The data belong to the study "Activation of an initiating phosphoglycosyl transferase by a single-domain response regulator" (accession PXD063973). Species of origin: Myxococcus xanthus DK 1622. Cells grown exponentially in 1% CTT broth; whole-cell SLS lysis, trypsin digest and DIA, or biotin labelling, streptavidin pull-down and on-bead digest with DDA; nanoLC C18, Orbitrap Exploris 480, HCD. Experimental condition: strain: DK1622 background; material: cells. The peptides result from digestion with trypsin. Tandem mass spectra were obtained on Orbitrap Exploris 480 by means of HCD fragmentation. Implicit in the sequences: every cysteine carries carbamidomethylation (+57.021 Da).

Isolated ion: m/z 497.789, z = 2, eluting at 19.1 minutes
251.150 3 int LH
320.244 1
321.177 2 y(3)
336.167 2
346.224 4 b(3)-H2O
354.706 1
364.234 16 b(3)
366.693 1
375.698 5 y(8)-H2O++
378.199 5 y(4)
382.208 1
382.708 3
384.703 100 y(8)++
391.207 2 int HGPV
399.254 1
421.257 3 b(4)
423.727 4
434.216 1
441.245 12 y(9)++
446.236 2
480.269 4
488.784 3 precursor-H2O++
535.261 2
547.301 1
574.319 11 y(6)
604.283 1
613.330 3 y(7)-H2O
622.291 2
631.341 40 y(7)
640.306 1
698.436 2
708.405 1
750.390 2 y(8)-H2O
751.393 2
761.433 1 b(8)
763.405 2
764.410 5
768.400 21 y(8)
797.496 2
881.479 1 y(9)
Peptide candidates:
1. LLHGPVGSSK - confident, 99%
Calculated mass: 993.5607 Da
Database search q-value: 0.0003
Protein: PrkA protein (prkA, Q1D060)
Position in protein: 117-126
Protein's organism: Myxococcus xanthus
Neutral mass: 993.563 Da
Termini: one end was not made by the enzyme
Order not fixed by the main ion series: P5-V6, S9-K10